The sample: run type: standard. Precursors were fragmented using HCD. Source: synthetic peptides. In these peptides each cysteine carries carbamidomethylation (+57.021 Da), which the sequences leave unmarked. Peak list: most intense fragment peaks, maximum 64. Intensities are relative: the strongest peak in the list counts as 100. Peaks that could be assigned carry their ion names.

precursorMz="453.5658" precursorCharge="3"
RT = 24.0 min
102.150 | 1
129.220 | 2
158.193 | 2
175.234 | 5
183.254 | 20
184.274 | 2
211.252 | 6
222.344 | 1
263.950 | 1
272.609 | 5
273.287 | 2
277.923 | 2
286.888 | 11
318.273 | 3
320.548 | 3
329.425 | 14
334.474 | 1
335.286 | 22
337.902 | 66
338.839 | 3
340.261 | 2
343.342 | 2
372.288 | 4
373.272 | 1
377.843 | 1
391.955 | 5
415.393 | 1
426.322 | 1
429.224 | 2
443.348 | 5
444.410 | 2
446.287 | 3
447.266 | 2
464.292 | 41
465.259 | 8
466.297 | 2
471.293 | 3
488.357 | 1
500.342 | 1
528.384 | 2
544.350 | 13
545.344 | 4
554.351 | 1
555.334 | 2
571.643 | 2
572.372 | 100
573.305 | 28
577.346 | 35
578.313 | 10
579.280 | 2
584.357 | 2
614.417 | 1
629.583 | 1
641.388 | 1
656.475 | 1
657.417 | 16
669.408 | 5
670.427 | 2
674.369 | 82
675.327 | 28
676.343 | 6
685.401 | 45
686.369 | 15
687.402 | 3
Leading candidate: TNRAEIPIECR (prob. 60%) or another sequence or form (prob. 40%)
Measured neutral mass: 1357.676 Da